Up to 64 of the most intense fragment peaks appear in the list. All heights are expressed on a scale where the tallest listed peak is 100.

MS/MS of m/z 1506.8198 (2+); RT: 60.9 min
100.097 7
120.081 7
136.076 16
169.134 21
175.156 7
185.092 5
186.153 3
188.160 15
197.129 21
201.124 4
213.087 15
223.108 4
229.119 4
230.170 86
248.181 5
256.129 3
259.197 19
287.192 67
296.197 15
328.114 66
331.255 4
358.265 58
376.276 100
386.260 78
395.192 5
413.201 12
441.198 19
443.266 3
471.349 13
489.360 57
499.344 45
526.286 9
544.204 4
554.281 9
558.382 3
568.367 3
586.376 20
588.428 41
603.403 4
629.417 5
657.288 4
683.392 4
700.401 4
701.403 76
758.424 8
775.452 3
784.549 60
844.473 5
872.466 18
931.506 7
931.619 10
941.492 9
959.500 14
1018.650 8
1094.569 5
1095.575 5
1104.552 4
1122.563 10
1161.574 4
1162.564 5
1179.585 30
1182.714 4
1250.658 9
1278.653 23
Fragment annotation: 120.081: Imm-F | 136.076: Imm-Y | 169.134: int VP-CO | 185.092: int PD-CO | 197.129: int VP | 201.124: int IS | 213.087: int PD | 229.119: int DL | 230.170: cleaved tag | 259.197: a1 | 287.192: b1 | 296.197: int PVV | 328.114: int PDD | 358.265: a2 | 376.276: y1 | 386.260: b2 | 441.198: int PDDL | 443.266: int FPVV | 471.349: a3 | 489.360: y2 | 499.344: b3 | 554.281: int PDDLL | 558.382: a4 | 568.367: b4-H2O | 586.376: b4 | 588.428: y3 | 683.392: b5-H2O | 701.403: b5 | 758.424: b6 | 784.549: y5 | 844.473: a7 | 872.466: b7 | 931.506: a8 | 931.619: y6 | 941.492: b8-H2O | 959.500: b8 | 1018.650: y7 | 1094.569: a9 | 1095.575: a9 M+1 | 1104.552: b9-H2O | 1122.563: b9 | 1161.574: b10-H2O | 1162.564: b10-NH3 | 1179.585: b10 | 1250.658: a11 | 1278.653: b11
Candidate sequences:
1. [TMT6plex]-GVISDGNSYGVPDDLLYSFPVVIK[TMT6plex] (0.99)
Modified residues: a TMT 6/10/11-plex tag on the N-terminus and a TMT 6/10/11-plex tag on K24
Chemical formula: C134[13C]8H220N28[15N]2O41
Theoretical neutral mass: 3011.6261 Da
Share of listed intensity explained: 92%
Bonds covered: 17 of 23
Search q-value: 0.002
Organism: Mus musculus

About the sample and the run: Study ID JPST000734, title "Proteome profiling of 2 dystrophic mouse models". Sample organism: Mus musculus. Conditions of this sample: strain: C57BL/6 background; material: tibialis anterior muscle; health: mixed: healthy and Duchenne muscular dystrophy models; multiplexed genotypes: wild type, mdx, mdx52 (3 mice each); fraction: IEF fraction 11. Cleavage enzyme: trypsin. For these measurements the instrument was Q Exactive and fragmentation was done by HCD.